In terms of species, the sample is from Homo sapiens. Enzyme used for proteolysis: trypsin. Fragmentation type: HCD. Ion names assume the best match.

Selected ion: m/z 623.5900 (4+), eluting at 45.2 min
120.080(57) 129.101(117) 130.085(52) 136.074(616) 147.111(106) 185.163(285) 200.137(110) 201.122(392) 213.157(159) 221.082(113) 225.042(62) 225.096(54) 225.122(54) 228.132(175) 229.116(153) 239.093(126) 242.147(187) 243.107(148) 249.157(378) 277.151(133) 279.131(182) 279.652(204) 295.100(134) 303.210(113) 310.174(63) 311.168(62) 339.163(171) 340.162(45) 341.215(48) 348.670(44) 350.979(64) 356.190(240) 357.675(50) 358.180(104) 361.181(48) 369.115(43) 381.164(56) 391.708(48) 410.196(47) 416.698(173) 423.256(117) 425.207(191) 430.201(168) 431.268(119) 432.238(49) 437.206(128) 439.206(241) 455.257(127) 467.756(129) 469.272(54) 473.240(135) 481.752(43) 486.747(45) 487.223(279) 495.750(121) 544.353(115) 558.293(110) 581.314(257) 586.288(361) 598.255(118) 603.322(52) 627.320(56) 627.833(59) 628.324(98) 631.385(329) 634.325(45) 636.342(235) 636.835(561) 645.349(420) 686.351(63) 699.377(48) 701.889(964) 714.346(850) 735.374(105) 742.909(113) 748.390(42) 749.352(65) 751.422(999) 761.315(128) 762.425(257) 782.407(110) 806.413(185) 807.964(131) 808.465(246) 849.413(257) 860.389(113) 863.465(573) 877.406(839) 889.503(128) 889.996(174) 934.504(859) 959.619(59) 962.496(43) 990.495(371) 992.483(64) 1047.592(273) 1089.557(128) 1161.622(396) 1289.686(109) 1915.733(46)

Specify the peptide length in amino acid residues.
21 residues in total.

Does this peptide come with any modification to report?
No.

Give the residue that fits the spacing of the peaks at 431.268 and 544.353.
Gap: 113.085 | Match: leucine or isoleucine (L/I) | Residue mass: 113.084

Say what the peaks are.
y1 +K 147.11 | y2 +R 303.21 | y3 +Q 431.27 | y4 +I 544.35 | y5 +S 631.39 | y6 +M 762.43 | y7 +T 863.47 | y7(2+) 432.24 | y8 +A 934.50 | y8(2+) 467.76 | y9 +I 1047.59 | y10 +N 1161.62 | y10(2+) 581.31 | y11 +Q 1289.69 | y11(2+) 645.35 | y12(2+) +L 701.89 | y13(2+) +V 751.42 | y14(2+) +I 807.96 | y15(2+) +Y 889.50 | b3 +SNR 358.18 | b4 +E 487.22 | b5 +V 586.29 | b6 +Q 714.35 | b6(2+) 357.68 | b7 +Y 877.41 | b7(2+) 439.21 | b8 +I 990.50 | b8(2+) 495.75 | b9 +V 1089.56 | b20(3+) 782.41 | y1-H2O 129.10 | y1-NH3 130.09 | y11-H2O(2+) 636.34 | y11-NH3(2+) 636.84 | y13-NH3(2+) 742.91 | b6-H2O(2+) 348.67 | b7-NH3 860.39 | b7-H2O(2+) 430.20 | b8-H2O(2+) 486.75 | b14-NH3(2+) 806.41 | a5 558.29 | a6 686.35 | a7 849.41 | a8 962.50 | internal IV-CO 185.16 | internal VQ-CO 200.14 | internal SI 201.12 | internal IV 213.16 | internal VQ 228.13 | internal EV 229.12 | internal LQ 242.15 | internal QN 243.11 | internal YI-CO 249.16 | internal YI 277.15 | internal VLQ 341.22 | internal LQN 356.19 | internal VLQN 455.26 | internal LQNI 469.27 | immonium Y 136.07 | y14(2+) 13C 808.47

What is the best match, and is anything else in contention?
SNREVQYIVLQNIATMSIQRK
Probability correct: 0.99

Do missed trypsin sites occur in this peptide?
Yes, 2: after R3 and R20.

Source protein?
AP-3 complex subunit beta-1 (AP3B1, O00203), residues 345 to 365.

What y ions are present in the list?
y1, y2, y3, y4, y5, y6, y7, y8, y9, y10, y11, y12, y13, y14 and y15.